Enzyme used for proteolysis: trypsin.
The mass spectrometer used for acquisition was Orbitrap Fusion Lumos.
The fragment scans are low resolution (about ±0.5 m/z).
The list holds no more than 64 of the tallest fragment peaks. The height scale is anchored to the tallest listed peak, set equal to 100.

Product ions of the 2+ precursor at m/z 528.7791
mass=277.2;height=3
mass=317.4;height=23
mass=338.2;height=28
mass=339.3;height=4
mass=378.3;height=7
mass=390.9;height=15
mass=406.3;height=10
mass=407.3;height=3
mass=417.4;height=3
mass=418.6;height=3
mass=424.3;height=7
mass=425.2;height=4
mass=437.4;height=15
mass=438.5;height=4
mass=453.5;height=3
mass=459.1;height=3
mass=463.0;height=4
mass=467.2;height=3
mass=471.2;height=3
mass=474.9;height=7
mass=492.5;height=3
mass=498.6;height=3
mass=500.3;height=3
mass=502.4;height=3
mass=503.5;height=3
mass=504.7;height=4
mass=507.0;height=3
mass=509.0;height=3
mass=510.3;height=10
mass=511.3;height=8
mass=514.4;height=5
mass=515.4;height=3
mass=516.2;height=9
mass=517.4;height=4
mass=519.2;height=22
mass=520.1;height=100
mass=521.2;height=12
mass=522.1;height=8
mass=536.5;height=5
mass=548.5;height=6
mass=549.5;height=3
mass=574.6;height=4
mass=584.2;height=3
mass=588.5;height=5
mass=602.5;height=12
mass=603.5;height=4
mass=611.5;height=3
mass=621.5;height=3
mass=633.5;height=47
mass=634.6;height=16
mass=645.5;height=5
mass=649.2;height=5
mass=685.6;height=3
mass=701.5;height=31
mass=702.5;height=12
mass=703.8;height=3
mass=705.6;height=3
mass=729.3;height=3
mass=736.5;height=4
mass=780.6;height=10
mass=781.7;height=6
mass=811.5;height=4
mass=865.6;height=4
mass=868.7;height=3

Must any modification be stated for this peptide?
Negative.

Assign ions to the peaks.
y_2 +YR: 338.2
y_3 +V: 437.4
y_4 +V: 536.5
y_5 +P: 633.5
y_5(2+): 317.4
y_6 +F: 780.6
y_6(2+): 390.9
b_2 +EF: 277.2
b_3 +F: 424.3
b_3-H2O: 406.3
b_5-H2O: 602.5
b_6-H2O: 701.5
precursor-H2O(2+): 520.1
y_3 iso1: 438.5
b_5-H2O iso1: 603.5
y_5 iso1: 634.6
b_6-H2O iso1: 702.5
y_6 iso1: 781.7

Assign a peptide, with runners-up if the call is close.
1. EFFPVVYR (confident)

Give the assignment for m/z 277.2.
The signal at m/z 277.2 is annotated b_2: the first 2 residues (EF), charge 1+.

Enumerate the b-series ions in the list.
b2 and b3.